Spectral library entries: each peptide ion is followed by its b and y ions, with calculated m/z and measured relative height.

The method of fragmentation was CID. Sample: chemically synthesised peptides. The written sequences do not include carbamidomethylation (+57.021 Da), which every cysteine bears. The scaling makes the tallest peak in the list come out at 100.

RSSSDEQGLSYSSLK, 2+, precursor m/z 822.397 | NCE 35
244.140 | 1 [b2]
260.197 | 6 [y2]
331.172 | 1 [b3]
347.229 | 11 [y3]
399.224 | 2 [y7++]
418.204 | 4 [b4]
424.181 | 2 [b8++]
434.261 | 19 [y4]
480.723 | 3 [b9++]
524.239 | 10 [b10++]
533.231 | 100 [b5]
556.285 | 1 [y10++]
597.324 | 19 [y5]
605.770 | 4 [b11++]
649.286 | 6 [b12++]
657.315 | 4 [y12++]
662.274 | 32 [b6]
684.356 | 46 [y6]
692.802 | 3 [b13++]
700.831 | 1 [y13++]
744.347 | 2 [y14++]
749.344 | 3 [b14++]
790.333 | 36 [b7]
797.440 | 7 [y7]
847.354 | 18 [b8]
854.462 | 20 [y8]
960.438 | 78 [b9]
982.520 | 17 [y9]
1047.470 | 40 [b10]
1111.563 | 82 [y10]
1210.533 | 39 [b11]
1226.590 | 2 [y11]
1297.566 | 23 [b12]
1313.622 | 2 [y12]
1384.598 | 29 [b13]
1400.654 | 4 [y13]
1487.686 | 6 [y14]
1497.682 | 43 [b14]

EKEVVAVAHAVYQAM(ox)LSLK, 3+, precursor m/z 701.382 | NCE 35
258.145 | 5 [b2]
260.197 | 1 [y2]
293.166 | 2 [b5++]
304.178 | 1 [y5++]
347.229 | 2 [y3]
378.219 | 2 [b7++]
387.187 | 6 [b3]
460.313 | 4 [y4]
482.267 | 9 [b9++]
485.257 | 4 [y8++]
486.256 | 8 [b4]
517.785 | 12 [b10++]
567.319 | 19 [b11++]
570.310 | 14 [y10++]
585.324 | 8 [b5]
607.348 | 15 [y5]
638.840 | 29 [y11++]
648.851 | 32 [b12++]
656.361 | 22 [b6]
674.358 | 100 [y12++]
678.385 | 45 [y6]
723.892 | 20 [y13++]
748.399 | 10 [b14++]
759.411 | 55 [y14++]
806.444 | 18 [y7]
808.945 | 38 [y15++]
821.917 | 12 [b15++]
826.467 | 9 [b8]
858.479 | 37 [y16++]
878.459 | 10 [b16++]
921.975 | 26 [b17++]
923.001 | 66 [y17++]
963.526 | 6 [b9]
969.507 | 42 [y8]
978.517 | 10 [b18++]
1034.563 | 2 [b10]
1068.576 | 19 [y9]
1133.631 | 3 [b11]
1139.613 | 13 [y10]
1276.672 | 1 [y11]
1296.695 | 1 [b12]
1347.709 | 1 [y12]
1446.777 | 1 [y13]
1517.814 | 1 [y14]

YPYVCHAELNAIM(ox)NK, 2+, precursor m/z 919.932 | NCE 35
261.123 | 4 [b2]
261.156 | 4 [y2]
408.191 | 25 [y3]
410.223 | 3 [y7++]
424.187 | 18 [b3]
446.195 | 2 [b7++]
474.745 | 1 [y8++]
510.263 | 1 [y9++]
510.716 | 1 [b8++]
521.275 | 12 [y4]
523.255 | 16 [b4]
567.258 | 1 [b9++]
578.793 | 8 [y10++]
592.312 | 17 [y5]
624.279 | 9 [b10++]
658.808 | 8 [y11++]
659.798 | 18 [b11++]
683.286 | 12 [b5]
706.355 | 28 [y6]
708.342 | 36 [y12++]
716.340 | 5 [b12++]
789.858 | 100 [b13++]
789.874 | 100 [y13++]
819.439 | 28 [y7]
820.345 | 38 [b6]
838.400 | 46 [y14++]
846.879 | 21 [b14++]
891.382 | 28 [b7]
948.482 | 28 [y8]
1019.519 | 49 [y9]
1020.424 | 60 [b8]
1133.508 | 31 [b9]
1156.578 | 45 [y10]
1247.551 | 23 [b10]
1316.609 | 58 [y11]
1318.589 | 42 [b11]
1415.677 | 34 [y12]
1431.673 | 57 [b12]
1578.708 | 21 [b13]
1578.740 | 21 [y13]
1675.793 | 1 [y14]
1692.751 | 3 [b14]

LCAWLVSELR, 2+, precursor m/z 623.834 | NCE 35
175.119 | 1 [y1]
274.122 | 29 [b2]
288.203 | 11 [y2]
302.177 | 1 [y5++]
345.159 | 25 [b3]
417.246 | 13 [y3]
451.758 | 1 [y7++]
487.277 | 2 [y8++]
504.278 | 76 [y4]
531.238 | 30 [b4]
567.292 | 11 [y9++]
603.346 | 73 [y5]
644.323 | 21 [b5]
716.430 | 69 [y6]
743.391 | 39 [b6]
830.423 | 4 [b7]
902.509 | 58 [y7]
959.466 | 5 [b8]
973.547 | 100 [y8]
1072.550 | 4 [b9]
1133.577 | 2 [y9]

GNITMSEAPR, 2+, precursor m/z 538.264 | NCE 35
172.072 | 18 [b2]
175.119 | 9 [y1]
272.172 | 48 [y2]
280.145 | 1 [y5++]
285.156 | 24 [b3]
343.209 | 36 [y3]
386.203 | 35 [b4]
396.189 | 4 [y7++]
452.731 | 29 [y8++]
472.251 | 33 [y4]
509.753 | 53 [y9++]
517.244 | 91 [b5]
559.283 | 87 [y5]
604.276 | 16 [b6]
690.324 | 64 [y6]
733.319 | 24 [b7]
791.372 | 100 [y7]
804.356 | 30 [b8]
901.408 | 10 [b9]
904.456 | 14 [y8]
1018.499 | 2 [y9]

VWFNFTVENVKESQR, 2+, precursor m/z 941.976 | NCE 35
286.155 | 8 [b2]
303.178 | 2 [y2]
390.210 | 28 [y3]
430.733 | 1 [y7++]
433.223 | 4 [b3]
495.254 | 1 [y8++]
519.252 | 38 [y4]
544.788 | 1 [y9++]
547.266 | 7 [b4]
595.312 | 9 [y10++]
647.347 | 48 [y5]
668.846 | 10 [y11++]
682.854 | 2 [b11++]
694.335 | 14 [b5]
725.868 | 27 [y12++]
746.416 | 18 [y6]
747.375 | 5 [b12++]
790.891 | 15 [b13++]
795.382 | 9 [b6]
799.402 | 96 [y13++]
854.920 | 2 [b14++]
860.458 | 62 [y7]
892.442 | 31 [y14++]
894.451 | 8 [b7]
989.501 | 93 [y8]
1023.493 | 4 [b8]
1088.569 | 53 [y9]
1137.536 | 5 [b9]
1189.617 | 100 [y10]
1236.605 | 19 [b10]
1336.686 | 33 [y11]
1364.700 | 2 [b11]
1450.729 | 21 [y12]
1493.742 | 18 [b12]
1580.774 | 6 [b13]
1597.797 | 18 [y13]
1708.833 | 4 [b14]
1783.876 | 1 [y14]